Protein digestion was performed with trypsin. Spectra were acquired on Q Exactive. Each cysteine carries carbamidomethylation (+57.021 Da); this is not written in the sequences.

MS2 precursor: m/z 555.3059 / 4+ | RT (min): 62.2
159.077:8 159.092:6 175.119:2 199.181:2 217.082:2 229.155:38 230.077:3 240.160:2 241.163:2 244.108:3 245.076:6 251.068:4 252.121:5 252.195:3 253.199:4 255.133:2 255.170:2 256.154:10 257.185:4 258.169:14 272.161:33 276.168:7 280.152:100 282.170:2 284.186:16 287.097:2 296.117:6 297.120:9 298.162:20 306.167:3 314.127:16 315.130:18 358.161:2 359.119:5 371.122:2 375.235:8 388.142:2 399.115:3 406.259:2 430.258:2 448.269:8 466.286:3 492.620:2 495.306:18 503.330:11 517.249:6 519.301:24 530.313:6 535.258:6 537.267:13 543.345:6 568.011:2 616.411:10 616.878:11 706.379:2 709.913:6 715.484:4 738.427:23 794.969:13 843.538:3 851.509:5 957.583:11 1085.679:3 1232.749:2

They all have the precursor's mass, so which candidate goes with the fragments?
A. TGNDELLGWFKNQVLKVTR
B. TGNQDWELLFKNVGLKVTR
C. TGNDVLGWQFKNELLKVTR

A, that is, TGNDELLGWFKNQVLKVTR. The matched b and y ions number 21 for A, 8 for B and 8 for C.

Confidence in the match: very strong
What each peak is: 738.427 is y12(2+); 794.969 is y13(2+); 616.878 is y10(2+); 503.330 is y4; 957.583 is y8; 616.411 is y5; 159.077 is b2; 375.235 is y3; 276.168 is y2; 530.313 is y13(3+); 543.345 is y9(2+); 709.913 is y11(2+); 159.092 is immonium W; 851.509 is y14(2+); 359.119 is NDE internal; 715.484 is y6; 843.538 is y7; 1085.679 is y9; 358.161 is DEL internal; 175.119 is y1; 492.620 is y12(3+); 388.142 is b4; 371.122 is b4-NH3; 287.097 is GND internal; 1232.749 is y10; 568.011 is y14(3+)